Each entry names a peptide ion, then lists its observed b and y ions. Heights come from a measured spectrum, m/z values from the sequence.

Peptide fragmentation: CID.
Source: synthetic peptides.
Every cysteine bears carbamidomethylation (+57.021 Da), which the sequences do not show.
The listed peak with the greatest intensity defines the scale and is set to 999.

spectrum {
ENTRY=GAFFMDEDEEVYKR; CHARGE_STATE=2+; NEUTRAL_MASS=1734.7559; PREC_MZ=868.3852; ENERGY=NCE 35
mz  I(rel)  ion
276.134  100  b3
303.214  60  y2
423.203  90  b4
466.277  320  y3
534.254  70  y8 2+
554.243  80  b5
565.346  250  y4
591.767  50  y9 2+
657.288  270  y10 2+
669.270  90  b6
694.388  270  y5
730.822  849  y11 2+
781.329  30  b13 2+
798.313  60  b7
804.356  789  y12 2+
823.431  699  y6
839.875  40  y13 2+
913.340  130  b8
938.458  450  y7
1042.382  50  b9
1067.500  579  y8
1171.425  80  b10
1182.527  999  y9
1270.493  90  b11
1313.568  649  y10
1433.557  50  b12
1460.636  150  y11
1561.651  10  b13
}

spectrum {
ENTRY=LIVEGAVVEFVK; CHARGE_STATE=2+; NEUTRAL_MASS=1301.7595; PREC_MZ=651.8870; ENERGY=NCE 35
mz  I(rel)  ion
227.175  270  b2
246.181  30  y2
326.244  140  b3
393.250  140  y3
424.747  10  y8 2+
455.286  170  b4
489.269  10  y9 2+
512.308  60  b5
522.292  320  y4
538.803  599  y10 2+
583.345  150  b6
595.345  320  y11 2+
621.361  360  y5
682.413  160  b7
720.429  300  y6
781.482  180  b8
791.466  150  y7
848.488  759  y8
910.524  100  b9
977.530  509  y9
1057.593  50  b10
1076.599  999  y10
1156.661  130  b11
1189.683  10  y11
}

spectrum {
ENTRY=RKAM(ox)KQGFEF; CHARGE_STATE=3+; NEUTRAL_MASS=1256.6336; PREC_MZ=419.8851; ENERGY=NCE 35
mz  I(rel)  ion
166.086  370  y1
285.203  10  b2
295.129  40  y2
316.189  50  b5 2+
356.240  40  b3
380.218  50  b6 2+
408.729  60  b7 2+
442.197  20  y3
482.263  220  b8 2+
487.226  10  y8 2+
503.276  10  b4
546.785  999  b9 2+
631.371  10  b5
}

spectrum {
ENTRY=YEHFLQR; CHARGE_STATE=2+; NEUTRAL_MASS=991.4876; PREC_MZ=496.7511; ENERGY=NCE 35
mz  I(rel)  ion
175.119  20  y1
293.113  70  b2
303.178  50  y2
350.698  999  y5 2+
415.219  50  y6 2+
416.262  170  y3
430.172  120  b3
563.330  310  y4
577.241  50  b4
690.325  40  b5
700.389  280  y5
818.383  40  b6
829.432  10  y6
}

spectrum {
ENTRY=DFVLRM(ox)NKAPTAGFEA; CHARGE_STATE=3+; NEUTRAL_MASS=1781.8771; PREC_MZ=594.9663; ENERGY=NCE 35
mz  I(rel)  ion
219.098  20  y2
263.103  40  b2
362.171  30  b3
423.187  10  y4
446.232  10  y9 2+
475.255  10  b4
494.225  20  y5
510.768  60  b8 2+
546.287  80  b9 2+
576.771  80  y11 2+
645.337  40  b11 2+
654.822  10  y12 2+
680.856  60  b12 2+
692.325  30  y7
709.366  330  b13 2+
711.364  100  y13 2+
760.898  160  y14 2+
763.362  30  y8
778.392  20  b6
782.901  809  b14 2+
847.422  999  b15 2+
}

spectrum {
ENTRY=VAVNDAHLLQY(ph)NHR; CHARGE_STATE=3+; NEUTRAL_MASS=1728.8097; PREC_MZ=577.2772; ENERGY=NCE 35
mz  I(rel)  ion
171.113  20  b2
270.181  10  b3
410.719  10  b8 2+
455.700  10  y6 2+
499.251  20  b5
512.242  20  y7 2+
531.291  20  b10 2+
616.290  50  y9 2+
669.250  20  y4
673.804  70  y10 2+
730.825  250  y11 2+
778.356  20  b13 2+
780.359  999  y12 2+
797.309  30  y5
815.878  290  y13 2+
910.393  10  y6
}

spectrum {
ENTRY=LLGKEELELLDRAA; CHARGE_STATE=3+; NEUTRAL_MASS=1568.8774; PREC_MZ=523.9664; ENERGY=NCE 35
mz  I(rel)  ion
227.175  100  b2
273.156  40  y5 2+
317.193  40  y3
329.698  150  y6 2+
392.234  30  b7 2+
394.219  30  y7 2+
412.292  30  b4
432.220  480  y4
450.761  20  y8 2+
456.755  150  b8 2+
513.297  310  b9 2+
515.282  40  y9 2+
541.334  10  b5
545.304  450  y5
569.840  300  b10 2+
579.804  10  y10 2+
627.353  30  b11 2+
643.851  20  y11 2+
658.388  190  y6
670.377  40  b6
672.362  999  y12 2+
705.404  170  b12 2+
728.904  120  y13 2+
740.922  290  b13 2+
783.461  70  b7
787.431  30  y7
912.504  190  b8
1025.588  90  b9
}

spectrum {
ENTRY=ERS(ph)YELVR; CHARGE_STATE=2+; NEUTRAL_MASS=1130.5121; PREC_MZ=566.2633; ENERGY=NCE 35
mz  I(rel)  ion
175.119  360  y1
258.661  30  y4 2+
274.187  250  y2
286.151  120  b2
308.610  40  b4 2+
340.192  120  y5 2+
373.131  60  b5 2+
387.271  460  y3
423.691  170  y6 2+
429.673  340  b6 2+
453.149  310  b3
479.208  80  b7 2+
501.742  649  y7 2+
516.314  999  y4
616.213  50  b4
679.377  480  y5
745.255  180  b5
846.376  120  y6
858.339  50  b6
957.408  120  b7
1002.477  30  y7
}